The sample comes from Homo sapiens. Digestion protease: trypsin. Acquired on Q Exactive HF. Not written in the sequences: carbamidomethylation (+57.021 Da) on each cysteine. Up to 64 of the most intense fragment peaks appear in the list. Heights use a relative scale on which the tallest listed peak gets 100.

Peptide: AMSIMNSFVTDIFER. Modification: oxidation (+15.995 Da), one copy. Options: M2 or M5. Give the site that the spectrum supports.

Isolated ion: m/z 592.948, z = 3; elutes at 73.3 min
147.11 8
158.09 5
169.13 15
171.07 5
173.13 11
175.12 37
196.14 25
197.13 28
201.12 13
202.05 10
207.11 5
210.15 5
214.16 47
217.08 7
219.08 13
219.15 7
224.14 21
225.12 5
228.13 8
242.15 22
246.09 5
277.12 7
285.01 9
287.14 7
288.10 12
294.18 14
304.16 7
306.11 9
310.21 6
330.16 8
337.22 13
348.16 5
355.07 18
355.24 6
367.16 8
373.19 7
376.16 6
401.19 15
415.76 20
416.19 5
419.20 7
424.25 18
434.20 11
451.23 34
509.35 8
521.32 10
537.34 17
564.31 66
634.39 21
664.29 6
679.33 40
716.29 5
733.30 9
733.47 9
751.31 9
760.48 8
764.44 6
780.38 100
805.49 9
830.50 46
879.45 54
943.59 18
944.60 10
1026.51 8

The location is M2: AM[Oxidation]SIMNSFVTDIFER. Compatible with b2 at 219.08, b3 at 306.11 and b4 at 419.20: M2. Not compatible: M5.

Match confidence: very strong
Peaks accounted for:
y1-17: 158.09
int. SI-28: 173.13
y1: 175.12
int. SI: 201.12
int. TD: 217.08
b2: 219.08
int. MN: 246.09
int. FE: 277.12
y2-17: 287.14
b3-18: 288.10
y2: 304.16
b3: 306.11
int. TDI: 330.16
int. M[Oxidation]SI: 348.16
b4-18: 401.19
b4: 419.20
y3-17: 434.20
y3: 451.23
y4: 564.31
b6: 664.29
y5: 679.33
b7-18: 733.30
b7: 751.31
y6: 780.38
y7: 879.45
y8: 1026.51